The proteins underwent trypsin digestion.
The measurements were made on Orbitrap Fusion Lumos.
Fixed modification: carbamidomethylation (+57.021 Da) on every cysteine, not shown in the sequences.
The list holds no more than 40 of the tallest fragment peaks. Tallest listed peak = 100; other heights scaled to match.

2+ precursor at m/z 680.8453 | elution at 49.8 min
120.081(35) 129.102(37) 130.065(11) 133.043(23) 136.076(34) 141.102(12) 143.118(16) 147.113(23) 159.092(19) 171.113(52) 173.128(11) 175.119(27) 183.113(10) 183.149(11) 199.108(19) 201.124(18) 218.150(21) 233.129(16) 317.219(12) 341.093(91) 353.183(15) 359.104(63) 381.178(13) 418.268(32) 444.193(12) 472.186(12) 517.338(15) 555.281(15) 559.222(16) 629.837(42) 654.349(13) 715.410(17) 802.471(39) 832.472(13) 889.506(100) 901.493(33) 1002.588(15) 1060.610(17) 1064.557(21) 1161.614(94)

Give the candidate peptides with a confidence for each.
[Gln->pyro-Glu]-QSCVTGDLVTVAK (near certain)

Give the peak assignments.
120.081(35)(unknown) 129.102(37)(y1-H2O) 130.065(11)(unknown) 133.043(23)(C(cam) immonium) 136.076(34)(unknown) 141.102(12)(unknown) 143.118(16)(unknown) 147.113(23)(y1) 159.092(19)(unknown) 171.113(52)(unknown) 173.128(11)(unknown) 175.119(27)(unknown) 183.113(10)(unknown) 183.149(11)(unknown) 199.108(19)(unknown) 201.124(18)(y2-NH3) 218.150(21)(y2) 233.129(16)(unknown) 317.219(12)(y3) 341.093(91)(b3-H2O) 353.183(15)(unknown) 359.104(63)(b3) 381.178(13)(unknown) 418.268(32)(y4) 444.193(12)(unknown) 472.186(12)(unknown) 517.338(15)(y5) 555.281(15)(unknown) 559.222(16)(b5) 629.837(42)(unknown) 654.349(13)(unknown) 715.410(17)(unknown) 802.471(39)(y8) 832.472(13)(unknown) 889.506(100)(unknown) 901.493(33)(unknown) 1002.588(15)(y10) 1060.610(17)(unknown) 1064.557(21)(unknown) 1161.614(94)(unknown)